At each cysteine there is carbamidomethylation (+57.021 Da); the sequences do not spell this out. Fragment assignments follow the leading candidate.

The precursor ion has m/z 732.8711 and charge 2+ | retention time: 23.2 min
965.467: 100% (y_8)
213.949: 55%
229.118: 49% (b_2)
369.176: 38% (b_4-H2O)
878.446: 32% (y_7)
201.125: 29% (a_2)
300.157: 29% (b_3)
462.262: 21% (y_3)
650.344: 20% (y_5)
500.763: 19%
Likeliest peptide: LDASISNNSTSK[Lactyl]R (85%)
Mass error: +4.1 ppm | Matched intensity: 81% | Observed mass: 1463.728 Da

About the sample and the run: Sample source (organism): Homo sapiens. Sample details: strain: HepG2; material: cells; health: hepatoblastoma; genotype: SIRT1 knockout; extract: lysine lactylation peptide enrichment (pan anti-Kla). The peptides result from digestion with trypsin. These are HCD spectra acquired on Q Exactive HF.